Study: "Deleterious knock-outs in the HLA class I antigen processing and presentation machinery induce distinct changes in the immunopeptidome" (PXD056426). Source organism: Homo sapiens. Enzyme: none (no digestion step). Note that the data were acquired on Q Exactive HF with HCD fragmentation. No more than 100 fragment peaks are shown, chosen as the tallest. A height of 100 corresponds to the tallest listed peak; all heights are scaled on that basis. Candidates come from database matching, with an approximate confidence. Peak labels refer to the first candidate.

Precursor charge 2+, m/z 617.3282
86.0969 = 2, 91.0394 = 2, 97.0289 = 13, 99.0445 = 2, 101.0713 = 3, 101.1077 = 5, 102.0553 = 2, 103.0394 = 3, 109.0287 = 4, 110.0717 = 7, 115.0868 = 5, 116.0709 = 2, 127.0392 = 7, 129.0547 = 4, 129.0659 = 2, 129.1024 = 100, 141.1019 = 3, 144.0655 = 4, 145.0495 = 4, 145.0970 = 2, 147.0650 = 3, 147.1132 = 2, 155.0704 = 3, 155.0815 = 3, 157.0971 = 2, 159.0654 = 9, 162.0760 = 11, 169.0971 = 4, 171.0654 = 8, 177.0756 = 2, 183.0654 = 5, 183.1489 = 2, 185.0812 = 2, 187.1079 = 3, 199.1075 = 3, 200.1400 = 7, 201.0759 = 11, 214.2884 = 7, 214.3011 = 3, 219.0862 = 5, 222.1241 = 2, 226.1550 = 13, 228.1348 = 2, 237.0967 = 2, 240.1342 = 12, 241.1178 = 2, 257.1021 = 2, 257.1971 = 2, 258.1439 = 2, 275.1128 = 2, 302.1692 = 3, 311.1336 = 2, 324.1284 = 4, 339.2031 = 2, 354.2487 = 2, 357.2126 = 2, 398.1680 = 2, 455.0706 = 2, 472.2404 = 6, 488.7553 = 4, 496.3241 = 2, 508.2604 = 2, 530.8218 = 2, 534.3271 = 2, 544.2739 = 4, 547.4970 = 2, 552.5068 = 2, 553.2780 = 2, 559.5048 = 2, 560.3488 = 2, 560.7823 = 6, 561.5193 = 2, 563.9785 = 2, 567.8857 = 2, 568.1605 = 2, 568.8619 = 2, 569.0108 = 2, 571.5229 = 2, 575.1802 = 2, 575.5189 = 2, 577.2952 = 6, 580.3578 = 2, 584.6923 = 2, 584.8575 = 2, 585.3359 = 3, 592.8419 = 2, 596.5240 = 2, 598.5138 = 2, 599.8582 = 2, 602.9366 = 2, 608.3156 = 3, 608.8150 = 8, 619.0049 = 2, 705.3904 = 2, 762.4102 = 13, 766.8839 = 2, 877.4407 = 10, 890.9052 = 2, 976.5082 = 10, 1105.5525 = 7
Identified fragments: 762.41 -> y7, 240.13 -> b2-18, 877.44 -> y8, 976.51 -> y9, 608.82 -> precursor-17(2+), 1105.55 -> y10, 577.30 -> y5, 472.24 -> b4, 101.11 -> a1, 544.27 -> y10-18(2+), 488.76 -> y9(2+), 608.32 -> precursor-18(2+), 241.12 -> b2-17, 553.28 -> y10(2+), 508.26 -> b9(2+), 258.14 -> b2, 357.21 -> b3, 102.06 -> immonium E, 339.20 -> b3-18, 705.39 -> y6, 86.10 -> immonium L/I
ID: KEVDGKSRDSL
Confidence: 99%
Also possible: none close
Modifications: none
Calculated monoisotopic mass: 1232.6361 Da
Source protein: Nuclear RNA export factor 1 (NXF1, Q9UBU9)
Protein positions: 500-510
Protein's organism: Homo sapiens
Observed mass: 1232.642 Da